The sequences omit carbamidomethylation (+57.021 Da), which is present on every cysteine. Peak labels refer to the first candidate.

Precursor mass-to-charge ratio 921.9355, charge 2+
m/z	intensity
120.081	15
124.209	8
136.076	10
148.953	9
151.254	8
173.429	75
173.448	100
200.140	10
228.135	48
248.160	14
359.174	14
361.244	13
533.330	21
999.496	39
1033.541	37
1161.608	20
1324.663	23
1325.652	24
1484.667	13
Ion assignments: 248.160 -> y(2) | 361.244 -> y(3) | 533.330 -> y(5) | 1033.541 -> y(9) | 1161.608 -> y(10) | 1324.663 -> y(11) | 228.135 -> b(2) | 359.174 -> b(3) | 200.140 -> a(2) | 136.076 -> Y immonium
Matches:
#1 INMCYQEELEATLTK (0.99)
PTMs: only the fixed ones
Molecular formula: C78H127N19O28S2
Calculated mass: 1841.8539 Da
Precursor error: +1.4 ppm
Backbone bonds with an ion: 8 of 14
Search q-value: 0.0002
Protein match: X-linked retinitis pigmentosa GTPase regulator-interacting protein 1 (Rpgrip1, Q9EPQ2)
Protein positions: 496-510

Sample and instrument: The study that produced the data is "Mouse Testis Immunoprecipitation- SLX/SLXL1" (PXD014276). The biological source of the sample is Mus musculus. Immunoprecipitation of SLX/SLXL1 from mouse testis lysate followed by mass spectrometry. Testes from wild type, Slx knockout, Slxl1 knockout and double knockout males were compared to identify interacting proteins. Conditions of this sample: material: testis lysate; treatment: SLX/SLXL1 antibody immunoprecipitation. Protein cleavage by trypsin. Tandem mass spectra were obtained by HCD.